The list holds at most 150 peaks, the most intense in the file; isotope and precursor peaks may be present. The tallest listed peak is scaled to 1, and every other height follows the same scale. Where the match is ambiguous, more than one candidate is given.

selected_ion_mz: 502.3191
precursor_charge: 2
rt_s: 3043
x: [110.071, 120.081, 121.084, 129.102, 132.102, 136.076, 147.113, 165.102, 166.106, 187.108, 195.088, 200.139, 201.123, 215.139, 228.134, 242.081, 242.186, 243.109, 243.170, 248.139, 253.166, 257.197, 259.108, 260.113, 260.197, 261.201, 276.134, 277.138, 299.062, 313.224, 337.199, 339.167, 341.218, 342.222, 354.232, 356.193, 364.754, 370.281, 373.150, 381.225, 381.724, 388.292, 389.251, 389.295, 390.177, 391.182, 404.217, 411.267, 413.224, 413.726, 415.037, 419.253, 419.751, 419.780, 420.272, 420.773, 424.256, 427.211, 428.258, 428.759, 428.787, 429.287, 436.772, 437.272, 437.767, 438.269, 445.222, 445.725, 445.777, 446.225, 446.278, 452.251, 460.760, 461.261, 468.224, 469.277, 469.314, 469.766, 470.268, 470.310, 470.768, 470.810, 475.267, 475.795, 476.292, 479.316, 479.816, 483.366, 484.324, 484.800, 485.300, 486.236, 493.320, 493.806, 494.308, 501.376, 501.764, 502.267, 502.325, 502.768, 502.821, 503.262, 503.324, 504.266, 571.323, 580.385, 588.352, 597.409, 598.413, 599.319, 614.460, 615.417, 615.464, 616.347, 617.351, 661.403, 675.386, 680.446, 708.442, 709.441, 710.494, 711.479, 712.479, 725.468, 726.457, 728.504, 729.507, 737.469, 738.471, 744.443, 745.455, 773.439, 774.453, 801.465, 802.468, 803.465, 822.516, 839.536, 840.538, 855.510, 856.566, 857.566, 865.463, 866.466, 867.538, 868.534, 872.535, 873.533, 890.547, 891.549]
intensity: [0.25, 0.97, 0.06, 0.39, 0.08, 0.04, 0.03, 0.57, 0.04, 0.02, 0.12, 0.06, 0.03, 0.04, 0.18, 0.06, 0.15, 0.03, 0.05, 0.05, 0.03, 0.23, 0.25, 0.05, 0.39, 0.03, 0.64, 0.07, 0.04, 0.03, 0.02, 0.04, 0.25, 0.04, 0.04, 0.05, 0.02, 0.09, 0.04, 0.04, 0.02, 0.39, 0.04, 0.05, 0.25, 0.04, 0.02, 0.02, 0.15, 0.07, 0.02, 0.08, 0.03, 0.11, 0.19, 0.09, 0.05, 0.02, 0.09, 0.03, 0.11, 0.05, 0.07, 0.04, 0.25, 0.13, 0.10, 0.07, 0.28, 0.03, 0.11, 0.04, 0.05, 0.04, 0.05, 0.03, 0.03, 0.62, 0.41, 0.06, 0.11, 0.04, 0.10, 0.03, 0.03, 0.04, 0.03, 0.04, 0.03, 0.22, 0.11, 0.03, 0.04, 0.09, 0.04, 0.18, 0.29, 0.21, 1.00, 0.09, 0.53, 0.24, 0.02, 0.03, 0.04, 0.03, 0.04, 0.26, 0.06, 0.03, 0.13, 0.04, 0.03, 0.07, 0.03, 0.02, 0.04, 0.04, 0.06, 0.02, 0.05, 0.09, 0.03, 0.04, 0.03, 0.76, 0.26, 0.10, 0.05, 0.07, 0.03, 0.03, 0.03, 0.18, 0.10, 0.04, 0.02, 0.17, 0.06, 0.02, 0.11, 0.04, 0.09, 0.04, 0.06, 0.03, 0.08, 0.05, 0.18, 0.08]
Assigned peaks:
imm F: 120.081
y6+: 728.504
b2+: 276.134
y2+: 260.197
y3+: 388.292
y6+ isotope: 729.507
internal-NLI: 341.218
b2-NH3+: 259.108
b3+: 390.177
internal-KK: 257.197
y7-NH3++: 420.272
internal-NL: 228.134
y7-NH3+: 839.536
y2-H2O+: 242.186
y5+: 614.460
y7+: 856.566
y7++: 428.787
y3-H2O+: 370.281
y6-NH3+: 711.479
parent-NH3++: 493.806
y7-NH3++ isotope: 420.773
b7-NH3++: 428.258
b7+: 872.535
y1+: 132.102
b7++: 436.772
b5+: 616.347
b2+ isotope: 277.138
b6+: 744.443
y7-NH3+ isotope: 840.538
internal-NL-CO: 200.139
imm F isotope: 121.084
y2-NH3+: 243.170
y7++ isotope: 429.287
a2+: 248.139
y3+ isotope: 389.295
b7+ isotope: 873.533
b2-NH3+ isotope: 260.113
internal-QNL: 356.193
b3+ isotope: 391.182
b3-NH3+: 373.150
a5+: 588.352
parent-NH3++ isotope: 494.308
y7+ isotope: 857.566
internal-NLI isotope: 342.222
b7++ isotope: 437.272
y4-H2O+: 483.366
b5-NH3+: 599.319
internal-QN: 243.109
y6-NH3+ isotope: 712.479
b4-NH3+: 486.236
internal-QNLI: 469.277
b7-NH3++ isotope: 428.759
y5+ isotope: 615.464
y2+ isotope: 261.201
internal-NLIK: 469.314
b5+ isotope: 617.351
y6++: 364.754
b7-NH3+: 855.510
What it could be:
1) FQNLIKKI [99%]
Molecular formula: C48H82N12O11
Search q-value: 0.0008
Protein's organism: Homo sapiens
Precursor neutral mass: 1002.624 Da

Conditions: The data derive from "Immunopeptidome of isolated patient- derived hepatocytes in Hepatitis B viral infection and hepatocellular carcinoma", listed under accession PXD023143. Biological source: Homo sapiens. The sample: extract: HLA-I bound peptides (immunoprecipitation). Which protease was used? None; the peptides were measured undigested. Instrument and fragmentation method: Orbitrap Fusion Lumos, HCD.